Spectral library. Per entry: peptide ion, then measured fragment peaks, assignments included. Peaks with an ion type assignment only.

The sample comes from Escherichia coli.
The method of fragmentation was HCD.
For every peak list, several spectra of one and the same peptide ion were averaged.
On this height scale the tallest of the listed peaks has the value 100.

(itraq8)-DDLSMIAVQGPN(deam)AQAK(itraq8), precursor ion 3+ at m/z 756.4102
101.0722 = 29 (immonium Q)
104.0541 = 63 (immonium M)
127.0879 = 28 (int(GP-CO))
155.0832 = 26 (int(GP))
171.1144 = 38 (int(AV))
305.2123 = 47 (whole tag)
451.3196 = 100 (y1)
467.2737 = 24 (y6++)
522.3578 = 58 (y2)
535.2686 = 42 (b2)
648.3524 = 26 (b3)
717.3753 = 42 (b4-H2O)
721.4568 = 28 (y4)
735.3844 = 58 (b4)
848.4177 = 25 (b5-H2O)
866.4275 = 97 (b5)
933.5358 = 25 (y6)
979.5132 = 49 (b6)
990.5607 = 28 (y7)
Confidence in the match: near certain, 99%

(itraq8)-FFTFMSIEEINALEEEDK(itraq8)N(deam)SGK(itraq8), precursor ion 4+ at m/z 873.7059
102.0556 = 68 (immonium E)
104.0536 = 57 (immonium M)
305.2099 = 67 (whole tag)
451.3181 = 100 (y1)
452.2752 = 43 (b1)
571.8503 = 34 (y5++)
595.3746 = 44 (y3)
599.3495 = 46 (b2)
700.3979 = 44 (b3)
758.4027 = 31 (y8++)
822.9390 = 35 (y9++)
847.4699 = 74 (b4)
879.4784 = 42 (y10++)
972.0016 = 43 (y12++)
972.5181 = 34 (y12++ iso1)
978.5099 = 62 (b5)
1047.5326 = 84 (b6-H2O)
1065.5461 = 56 (b6)
1066.5365 = 29 (b6 iso1)
1436.7175 = 40 (b9)
Confidence in the match: near certain, 99%

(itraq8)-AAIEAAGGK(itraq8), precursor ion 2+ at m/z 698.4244
305.2117 = 28 (whole tag)
348.2546 = 9 (a1)
376.2497 = 100 (b1)
419.2927 = 11 (a2)
447.2877 = 67 (b2)
451.3190 = 19 (y1)
508.3418 = 10 (y2)
532.3791 = 12 (a3)
560.3730 = 29 (b3)
565.3630 = 21 (y3)
636.4026 = 15 (y4)
690.4205 = 10 (y5-NH3)
707.4389 = 16 (y5)
760.4557 = 19 (b5)
831.4909 = 13 (b6)
836.4830 = 15 (y6)
949.5648 = 11 (y7)
1020.6061 = 17 (y8)
Confidence in the match: near certain, 99%

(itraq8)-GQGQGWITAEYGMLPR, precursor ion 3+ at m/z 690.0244
102.0561 = 9 (immonium E)
136.0768 = 48 (immonium Y)
145.0996 = 18 (int(TA-CO))
159.0930 = 100 (immonium W)
173.0934 = 18 (int(TA))
175.1205 = 15 (y1)
216.1151 = 12 (int(GW-CO))
244.1104 = 12 (int(GW))
255.1472 = 30 (y2-NH3)
272.1741 = 30 (y2)
305.2116 = 11 (whole tag)
362.2336 = 15 (b1)
490.2939 = 20 (b2)
547.3167 = 10 (b3)
573.3236 = 28 (y5)
675.3751 = 24 (b4)
732.3978 = 54 (b5)
736.3870 = 29 (y6)
865.4305 = 20 (y7)
890.4841 = 16 (a6)
918.4781 = 27 (b6)
936.4684 = 19 (y8)
1037.5178 = 36 (y9)
1150.6031 = 10 (y10)
Confidence in the match: near certain, 99%